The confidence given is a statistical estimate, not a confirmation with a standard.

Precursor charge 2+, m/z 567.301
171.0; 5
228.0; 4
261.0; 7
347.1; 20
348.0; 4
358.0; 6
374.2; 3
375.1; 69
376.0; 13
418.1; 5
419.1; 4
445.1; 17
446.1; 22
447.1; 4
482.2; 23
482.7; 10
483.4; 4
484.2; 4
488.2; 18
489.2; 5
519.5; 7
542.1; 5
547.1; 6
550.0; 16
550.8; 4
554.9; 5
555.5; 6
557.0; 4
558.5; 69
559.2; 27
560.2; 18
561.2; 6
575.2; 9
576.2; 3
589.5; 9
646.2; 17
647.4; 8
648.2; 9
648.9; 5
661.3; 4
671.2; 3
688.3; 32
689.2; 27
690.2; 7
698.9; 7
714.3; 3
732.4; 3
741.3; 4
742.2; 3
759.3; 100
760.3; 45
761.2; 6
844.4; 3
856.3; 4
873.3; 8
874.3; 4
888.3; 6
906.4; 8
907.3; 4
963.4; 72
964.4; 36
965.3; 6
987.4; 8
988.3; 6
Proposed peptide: LTMTQALEAR (55%); VQFLEQQNK (5%); something unlisted (40%)
The evidence is split between these peptides.
Observed mass: 1132.587 Da
Labelled peaks (top candidate): 228.0 y2-18, 375.1 y3, 376.0 y3+i, 488.2 y4, 489.2 y4+i, 558.5 prec-18(2+), 559.2 y5, 575.2 b5, 576.2 b5+i, 646.2 b6, 647.4 b6+i, 741.3 b7-18, 759.3 b7, 760.3 b7+i, 888.3 b8

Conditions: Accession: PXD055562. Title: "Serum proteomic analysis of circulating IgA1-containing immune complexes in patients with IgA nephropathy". Origin (species): Homo sapiens. Conditions of this sample: material: blood serum; extract: monomeric IgA1 fraction. Cleavage enzyme: trypsin. Instrument for these spectra: LTQ Orbitrap Velos. Low-resolution MS/MS; allow 0.5 m/z on fragment masses.